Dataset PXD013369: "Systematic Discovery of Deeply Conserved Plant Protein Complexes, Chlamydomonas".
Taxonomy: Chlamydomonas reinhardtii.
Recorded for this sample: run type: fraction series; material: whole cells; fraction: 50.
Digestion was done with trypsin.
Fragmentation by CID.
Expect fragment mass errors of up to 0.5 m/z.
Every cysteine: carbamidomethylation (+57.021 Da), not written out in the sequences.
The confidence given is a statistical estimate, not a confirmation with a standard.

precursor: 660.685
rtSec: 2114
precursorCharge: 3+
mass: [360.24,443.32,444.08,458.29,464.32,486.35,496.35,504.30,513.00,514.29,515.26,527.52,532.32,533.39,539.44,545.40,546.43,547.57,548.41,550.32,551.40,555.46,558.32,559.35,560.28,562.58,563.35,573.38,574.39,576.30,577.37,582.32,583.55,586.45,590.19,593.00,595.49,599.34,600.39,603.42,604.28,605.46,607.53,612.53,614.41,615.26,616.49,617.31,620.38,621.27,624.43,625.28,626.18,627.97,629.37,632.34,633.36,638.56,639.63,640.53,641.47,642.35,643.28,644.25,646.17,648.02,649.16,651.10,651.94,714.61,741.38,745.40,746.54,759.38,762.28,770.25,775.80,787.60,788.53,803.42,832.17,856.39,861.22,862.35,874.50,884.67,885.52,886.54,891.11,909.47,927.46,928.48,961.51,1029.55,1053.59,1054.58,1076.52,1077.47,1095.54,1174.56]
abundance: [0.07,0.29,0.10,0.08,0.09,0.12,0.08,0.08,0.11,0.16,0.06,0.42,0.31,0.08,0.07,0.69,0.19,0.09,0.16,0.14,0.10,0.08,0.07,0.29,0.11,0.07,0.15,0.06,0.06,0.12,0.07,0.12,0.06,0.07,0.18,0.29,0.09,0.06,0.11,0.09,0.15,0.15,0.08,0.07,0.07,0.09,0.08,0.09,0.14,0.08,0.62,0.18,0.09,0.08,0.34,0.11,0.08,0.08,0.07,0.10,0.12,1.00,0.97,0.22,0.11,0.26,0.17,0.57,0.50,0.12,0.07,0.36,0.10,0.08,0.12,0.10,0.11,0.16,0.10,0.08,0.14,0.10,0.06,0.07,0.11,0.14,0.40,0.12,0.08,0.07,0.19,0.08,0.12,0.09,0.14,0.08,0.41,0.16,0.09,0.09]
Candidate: AQAAAQTVDAPAPSVQVVEK
Chance of being right: 90%
PTMs: none
Chemical formula: C85H142N24O30
Matched intensity: 22%
Bond coverage: 9 of 19
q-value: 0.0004
From protein: Uncharacterized protein (CHLRE_06g278255v5, A0A2K3DPC8)
Residues: 168-187
Organism: Chlamydomonas reinhardtii
Residues whose order the peaks leave open: A1-Q2, A3-T7, P13-S14, V15-V17, V18-K20
Assigned peaks:
m/z 464.32: b10²⁺
m/z 513.00: b11²⁺
m/z 527.52: y10²⁺
m/z 539.44: b12-H2O²⁺
m/z 548.41: b12²⁺
m/z 620.38: y12²⁺
m/z 640.53: b14²⁺
m/z 642.35: b7
m/z 741.38: b8
m/z 803.42: b17²⁺
m/z 856.39: b9
m/z 885.52: y8
m/z 886.54: y8 isotope
m/z 891.11: y18²⁺
m/z 909.47: b10-H2O
m/z 927.46: b10
m/z 928.48: b10 isotope
m/z 1053.59: y10
m/z 1054.58: y10 isotope
m/z 1095.54: b12